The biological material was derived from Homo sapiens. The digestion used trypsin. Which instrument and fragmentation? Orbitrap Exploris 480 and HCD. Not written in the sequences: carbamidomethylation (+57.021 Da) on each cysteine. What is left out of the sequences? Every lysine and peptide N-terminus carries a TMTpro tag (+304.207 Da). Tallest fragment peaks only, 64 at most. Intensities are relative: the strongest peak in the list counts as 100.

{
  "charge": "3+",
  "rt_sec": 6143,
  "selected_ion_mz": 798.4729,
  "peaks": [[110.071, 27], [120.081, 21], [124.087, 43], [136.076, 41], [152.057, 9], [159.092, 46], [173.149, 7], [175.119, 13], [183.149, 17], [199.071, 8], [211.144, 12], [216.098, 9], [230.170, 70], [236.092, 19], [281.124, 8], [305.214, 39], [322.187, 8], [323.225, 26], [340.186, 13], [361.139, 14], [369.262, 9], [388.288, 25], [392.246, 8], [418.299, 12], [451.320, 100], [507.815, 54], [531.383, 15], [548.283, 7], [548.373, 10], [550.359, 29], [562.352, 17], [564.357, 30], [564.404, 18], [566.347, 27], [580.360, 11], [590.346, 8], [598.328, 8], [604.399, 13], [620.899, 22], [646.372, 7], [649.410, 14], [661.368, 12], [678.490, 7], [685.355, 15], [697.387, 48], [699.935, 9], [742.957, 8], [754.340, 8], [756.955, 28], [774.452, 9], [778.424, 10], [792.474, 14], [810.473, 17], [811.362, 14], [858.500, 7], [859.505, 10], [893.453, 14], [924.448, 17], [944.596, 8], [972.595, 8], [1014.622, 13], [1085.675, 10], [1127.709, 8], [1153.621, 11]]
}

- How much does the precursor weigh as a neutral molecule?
  Result 2392.397 Da; calc: (m/z − 1.00728) × 3.

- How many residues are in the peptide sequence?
  Residue count: 13.

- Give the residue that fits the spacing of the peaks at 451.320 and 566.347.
  Between the peaks lies a gap of 115.027, matching aspartate (D), for which the residue mass is 115.027.

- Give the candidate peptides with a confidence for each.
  {"KYNILGTNAIMDK": "99%"}

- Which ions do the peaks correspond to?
  y1 451.320
y2 566.347
y3 697.387
y4 810.473
y8 1153.621
b1++ 369.262
b3 1014.622
b3++ 507.815
b4 1127.709
b4++ 564.357
b5++ 620.899
b6++ 649.410
b7++ 699.935
b8++ 756.955
b9++ 792.474
imm. Y 136.076
whole tag 305.214

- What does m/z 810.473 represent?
  mz=810.473; ion=y4; description=the last 4 residues (IMDK), charge 1+

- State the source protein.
  Heterogeneous nuclear ribonucleoprotein U-like protein 1 (HNRNPUL1, Q9BUJ2), residues 449 to 461.